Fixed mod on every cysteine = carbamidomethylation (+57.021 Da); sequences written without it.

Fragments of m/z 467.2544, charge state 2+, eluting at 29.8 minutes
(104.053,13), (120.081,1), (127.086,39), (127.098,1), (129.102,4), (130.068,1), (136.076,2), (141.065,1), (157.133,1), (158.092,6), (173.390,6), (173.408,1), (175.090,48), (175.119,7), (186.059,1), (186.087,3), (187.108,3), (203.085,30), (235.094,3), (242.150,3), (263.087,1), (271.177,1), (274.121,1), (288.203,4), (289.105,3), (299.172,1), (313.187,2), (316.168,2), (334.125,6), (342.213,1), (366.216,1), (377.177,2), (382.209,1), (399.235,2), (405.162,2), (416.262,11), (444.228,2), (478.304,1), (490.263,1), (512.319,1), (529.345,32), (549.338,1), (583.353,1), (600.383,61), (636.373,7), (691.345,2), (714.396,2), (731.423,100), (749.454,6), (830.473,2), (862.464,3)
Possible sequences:
#1 AMMALQLR, 99%
PTMs: none
Error: +0.7 ppm
Bonds covered: 7 of 7
Residues the ladder does not order: none
Assigned peaks: 104.053 -> immonium M, 158.092 -> y(1)-NH3, 175.090 -> a(2), 175.119 -> y(1), 203.085 -> b(2), 235.094 -> int(MM-CO), 242.150 -> int(LQ), 263.087 -> int(MM), 271.177 -> y(2)-NH3, 288.203 -> y(2), 313.187 -> int(ALQ), 316.168 -> int(MAL), 334.125 -> b(3), 366.216 -> y(6)++, 399.235 -> y(3)-NH3, 405.162 -> b(4), 416.262 -> y(3), 444.228 -> int(MALQ), 512.319 -> y(4)-NH3, 529.345 -> y(4), 583.353 -> y(5)-NH3, 600.383 -> y(5), 714.396 -> y(6)-NH3, 731.423 -> y(6), 862.464 -> y(7)
Probable co-eluting peptide: NALSAAFIK [z=2] - 186.087 -> b(2), 299.172 -> b(3), 478.304 -> y(4), 549.338 -> y(5), 636.373 -> y(6), 749.454 -> y(7)

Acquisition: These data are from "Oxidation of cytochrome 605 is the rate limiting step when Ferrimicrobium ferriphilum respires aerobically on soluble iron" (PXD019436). The sample is from Ferrimicrobium acidiphilum DSM 19497. Recorded for this sample: run type: fraction series; strain: DSM 19497; material: cells; fraction: basic reverse phase fraction 11. Digested with trypsin. The instrument was Orbitrap Fusion, and the fragmentation method was HCD.